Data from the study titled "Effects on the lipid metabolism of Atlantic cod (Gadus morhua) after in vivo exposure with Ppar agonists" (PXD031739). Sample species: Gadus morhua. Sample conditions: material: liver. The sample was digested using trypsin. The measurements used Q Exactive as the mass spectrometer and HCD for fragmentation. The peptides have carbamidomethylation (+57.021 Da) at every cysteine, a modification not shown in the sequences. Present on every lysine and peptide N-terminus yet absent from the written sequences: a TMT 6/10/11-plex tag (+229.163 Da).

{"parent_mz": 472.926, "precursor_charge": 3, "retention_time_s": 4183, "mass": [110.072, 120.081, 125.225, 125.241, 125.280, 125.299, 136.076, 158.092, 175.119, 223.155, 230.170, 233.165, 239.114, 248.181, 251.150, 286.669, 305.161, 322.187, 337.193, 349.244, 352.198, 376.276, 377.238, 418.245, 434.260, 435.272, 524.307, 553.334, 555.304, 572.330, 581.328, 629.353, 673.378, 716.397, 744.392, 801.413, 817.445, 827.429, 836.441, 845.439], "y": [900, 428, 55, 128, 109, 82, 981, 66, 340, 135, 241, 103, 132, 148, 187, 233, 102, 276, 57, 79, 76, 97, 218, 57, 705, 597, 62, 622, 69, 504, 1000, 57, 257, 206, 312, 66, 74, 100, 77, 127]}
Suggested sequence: FGFYTHLFR
Conf.: 99%
Chemical formula: C68[13C]4H98N15[15N]O14
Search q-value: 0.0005
Order not shown by the fragments: none
What each peak is: immonium H at 110.07 | immonium F at 120.08 | immonium Y at 136.08 | y1-NH3+ at 158.09 | y1+ at 175.12 | int(HL-CO) at 223.16 | cleaved tag at 230.17 | int(TH) at 239.11 | int(HL) at 251.15 | y4++ at 286.67 | y2-NH3+ at 305.16 | y2+ at 322.19 | y5++ at 337.19 | a1+ at 349.24 | int(THL) at 352.20 | b1+ at 377.24 | y3-NH3+ at 418.25 | b2+ at 434.26 | y3+ at 435.27 | a3+ at 553.33 | y4-NH3+ at 555.30 | y4+ at 572.33 | b3+ at 581.33 | y5+ at 673.38 | a4+ at 716.40 | b4+ at 744.39 | a5+ at 817.45 | b5-H2O+ at 827.43 | y6+ at 836.44 | b5+ at 845.44